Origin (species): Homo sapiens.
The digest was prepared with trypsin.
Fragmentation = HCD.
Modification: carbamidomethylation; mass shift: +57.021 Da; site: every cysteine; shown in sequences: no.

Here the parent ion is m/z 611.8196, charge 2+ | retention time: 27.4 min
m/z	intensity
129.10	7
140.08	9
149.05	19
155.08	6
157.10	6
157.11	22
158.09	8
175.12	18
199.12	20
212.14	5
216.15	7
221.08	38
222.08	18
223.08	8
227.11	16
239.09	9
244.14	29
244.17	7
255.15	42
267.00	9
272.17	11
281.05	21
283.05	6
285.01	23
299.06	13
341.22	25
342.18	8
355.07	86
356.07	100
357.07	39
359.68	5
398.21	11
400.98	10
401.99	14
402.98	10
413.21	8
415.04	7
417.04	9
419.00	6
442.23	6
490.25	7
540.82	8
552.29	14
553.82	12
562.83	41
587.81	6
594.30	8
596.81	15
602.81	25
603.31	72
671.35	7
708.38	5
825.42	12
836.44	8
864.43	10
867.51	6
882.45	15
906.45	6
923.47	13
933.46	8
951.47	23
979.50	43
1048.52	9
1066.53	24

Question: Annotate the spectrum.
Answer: y1 +R 175.12, y2 +P 272.17, y6 671.35, y8 +PG 825.42, y8^2 413.21, y9 +G 882.45, y10 +P 979.50, y10^2 490.25, y11 +S 1066.53, b2 +RS 244.14, b4 +PG 398.21, b6 +PG 552.29, b9 +PSQ 864.43, b10 +S 951.47, b11 +P 1048.52, y1-H2O 157.11, y1-NH3 158.09, y2-NH3 255.15, y3-NH3 342.18, b2-NH3 227.11, b8-H2O^2 359.68, b10-H2O 933.46, a2 216.15, a9 836.44, a10 923.47, precursor-H2O^2 602.81, precursor-NH3^2 603.31

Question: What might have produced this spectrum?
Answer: RSPGPGPSQSPR, probability 99%

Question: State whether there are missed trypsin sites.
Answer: 1: after R1.

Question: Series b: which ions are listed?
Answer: b2, b4, b6, b9, b10 and b11.